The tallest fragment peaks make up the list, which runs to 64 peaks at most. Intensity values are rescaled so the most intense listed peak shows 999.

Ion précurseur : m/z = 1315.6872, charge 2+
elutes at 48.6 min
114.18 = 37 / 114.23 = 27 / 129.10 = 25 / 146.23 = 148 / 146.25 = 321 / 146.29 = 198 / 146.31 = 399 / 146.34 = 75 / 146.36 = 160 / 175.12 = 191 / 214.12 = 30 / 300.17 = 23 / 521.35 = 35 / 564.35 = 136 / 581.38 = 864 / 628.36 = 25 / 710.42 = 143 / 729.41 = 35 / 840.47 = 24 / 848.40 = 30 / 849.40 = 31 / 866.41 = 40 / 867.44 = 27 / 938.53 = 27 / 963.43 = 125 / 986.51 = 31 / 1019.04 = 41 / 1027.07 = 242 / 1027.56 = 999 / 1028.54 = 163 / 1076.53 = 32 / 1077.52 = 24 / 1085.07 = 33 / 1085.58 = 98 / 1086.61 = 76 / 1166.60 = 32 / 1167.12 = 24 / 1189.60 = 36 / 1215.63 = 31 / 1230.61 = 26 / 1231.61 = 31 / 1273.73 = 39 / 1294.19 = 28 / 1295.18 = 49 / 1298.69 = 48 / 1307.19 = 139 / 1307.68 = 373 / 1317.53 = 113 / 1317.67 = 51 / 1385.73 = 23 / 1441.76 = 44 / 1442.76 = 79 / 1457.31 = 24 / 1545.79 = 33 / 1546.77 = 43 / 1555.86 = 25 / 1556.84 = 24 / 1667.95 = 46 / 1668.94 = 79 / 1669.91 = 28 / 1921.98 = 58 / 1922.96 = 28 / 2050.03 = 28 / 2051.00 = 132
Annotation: 175.12 [y1 +R] | 581.38 [y5] | 710.42 [y6 +E] | 938.53 [y8 +VE] | 1085.58 [y9 +F] | 1441.76 [y13] | 1667.95 [y15 +LI] | 1027.07 [y18^2+ +NRD] | 300.17 [b2 +WL] | 848.40 [b6] | 963.43 [b7 +D] | 1076.53 [b8 +L] | 1189.60 [b9 +I] | 1545.79 [b13] | 2050.03 [b17] | 564.35 [y5-17] | 1307.19 [prec-17^2+] | 849.40 [b6 isotope] | 1668.94 [y15 isotope]
Rank 1: WLYDNRDLIGGLEFVEEPPVLR (99%)
PTMs: none
Molecular formula: C122H184N30O35
Theoretical neutral mass: 2629.3540 Da
Mass error: +2.2 ppm
Intensity explained: 35%
Bond coverage: 11 of 21
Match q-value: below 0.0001
Order not shown by the fragments: W1-L2, Y3-D4, N5-R6, G10-E13, V15-E16, P18-L21

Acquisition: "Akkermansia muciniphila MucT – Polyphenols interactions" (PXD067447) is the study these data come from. Source species: Akkermansia muciniphila ATCC BAA-835. Proteins were subjected to digestion with trypsin. Instrument used: Orbitrap Exploris 480. Fragmentation used: HCD.